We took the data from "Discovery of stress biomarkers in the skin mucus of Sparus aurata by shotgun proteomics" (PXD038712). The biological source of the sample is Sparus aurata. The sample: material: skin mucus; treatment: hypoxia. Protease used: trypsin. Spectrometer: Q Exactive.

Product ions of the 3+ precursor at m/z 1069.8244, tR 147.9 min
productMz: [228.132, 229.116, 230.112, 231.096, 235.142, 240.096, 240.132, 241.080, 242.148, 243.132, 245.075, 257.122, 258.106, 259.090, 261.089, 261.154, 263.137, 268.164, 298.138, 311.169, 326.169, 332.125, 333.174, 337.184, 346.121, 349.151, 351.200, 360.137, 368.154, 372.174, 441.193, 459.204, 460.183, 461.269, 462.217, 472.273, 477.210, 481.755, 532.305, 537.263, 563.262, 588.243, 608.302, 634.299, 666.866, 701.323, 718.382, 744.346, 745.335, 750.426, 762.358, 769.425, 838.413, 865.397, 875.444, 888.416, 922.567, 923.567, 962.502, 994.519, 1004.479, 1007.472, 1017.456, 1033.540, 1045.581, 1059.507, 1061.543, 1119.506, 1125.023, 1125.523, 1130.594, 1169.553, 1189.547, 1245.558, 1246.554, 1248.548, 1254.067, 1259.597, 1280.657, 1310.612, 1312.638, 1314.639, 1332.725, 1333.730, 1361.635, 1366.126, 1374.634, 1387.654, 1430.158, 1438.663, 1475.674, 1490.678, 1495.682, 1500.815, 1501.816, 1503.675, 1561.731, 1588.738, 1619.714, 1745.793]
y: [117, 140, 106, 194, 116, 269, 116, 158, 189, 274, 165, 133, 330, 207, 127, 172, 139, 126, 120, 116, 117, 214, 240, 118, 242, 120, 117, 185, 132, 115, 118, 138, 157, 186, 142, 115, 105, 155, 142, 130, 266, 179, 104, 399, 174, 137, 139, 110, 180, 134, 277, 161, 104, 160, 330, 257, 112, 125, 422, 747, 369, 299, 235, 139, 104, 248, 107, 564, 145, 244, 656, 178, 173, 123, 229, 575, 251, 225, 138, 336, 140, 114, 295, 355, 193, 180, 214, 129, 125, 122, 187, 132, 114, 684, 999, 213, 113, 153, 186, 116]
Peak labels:
m/z 333.17: y3
m/z 462.22: y4
m/z 563.26: y5
m/z 634.30: y6
m/z 762.36: y7
m/z 875.44: y8
m/z 1004.48: y9
m/z 1119.51: y10
m/z 1248.55: y11
m/z 1361.64: y12
m/z 1490.68: y13
m/z 1619.71: y14
m/z 1059.51: y18^2
m/z 1125.02: y19^2
m/z 1189.55: y20^2
m/z 1254.07: y21^2
m/z 1310.61: y22^2
m/z 1374.63: y23^2
m/z 1438.66: y24^2
m/z 332.13: b3
m/z 460.18: b4
m/z 588.24: b5
m/z 701.32: b6
m/z 1246.55: b10
m/z 1588.74: b13
m/z 744.35: y7-H2O
m/z 745.34: y7-NH3
m/z 1245.56: y21-NH3^2
m/z 1366.13: y23-NH3^2
m/z 1430.16: y24-NH3^2
m/z 346.12: int(TED)
m/z 372.17: int(LEE)
m/z 1125.52: y19^2 isotope
Suggested sequence: AMEQQLEEMRTQLEELEDELQATEDAK
Confidence: 99%
Other candidates: nothing close
Mods: none
Precursor error: -2.5 ppm
Matched intensity: 36%
Bonds covered: 20 of 26
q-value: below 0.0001
Protein match: Myosin-9 (MYH9, A0A671YF00)
Residues: 1541-1567
Organism: Sparus aurata
Probably mixed in: AAPAPAEAAEQPAVTEEAPAPASLVDLLYWR (3+, m/z 1068.88): b3 240.13, b4 311.17, b7 608.30, y5 750.43, b11 1007.47, y11 1332.73, y13 1500.82